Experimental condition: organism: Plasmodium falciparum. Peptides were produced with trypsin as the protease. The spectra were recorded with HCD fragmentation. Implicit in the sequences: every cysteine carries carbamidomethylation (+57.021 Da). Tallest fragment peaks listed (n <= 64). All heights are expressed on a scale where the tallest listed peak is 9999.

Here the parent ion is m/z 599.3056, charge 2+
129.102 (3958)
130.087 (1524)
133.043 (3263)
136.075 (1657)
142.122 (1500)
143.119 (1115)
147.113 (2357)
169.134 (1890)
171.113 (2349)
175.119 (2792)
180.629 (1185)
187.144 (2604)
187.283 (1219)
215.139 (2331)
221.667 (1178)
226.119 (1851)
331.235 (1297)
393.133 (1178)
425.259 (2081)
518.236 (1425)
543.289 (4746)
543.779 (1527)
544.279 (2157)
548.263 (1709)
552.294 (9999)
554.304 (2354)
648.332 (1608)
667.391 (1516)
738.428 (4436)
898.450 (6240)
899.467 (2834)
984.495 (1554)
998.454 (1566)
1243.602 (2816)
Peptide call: EGICALEHIR
Probability: 99%
Competing matches: none close
Elemental formula: C50H84N16O16S | Calculated mass: 1196.5972 Da | Share of listed intensity explained: 27% | Bonds covered: 6 of 9 | Neutral mass: 1196.597 Da
Annotated peaks: 133.043 [immonium C(cam)]; 175.119 [y1]; 425.259 [y3]; 554.304 [y4]; 667.391 [y5]; 738.428 [y6]; 898.450 [y7]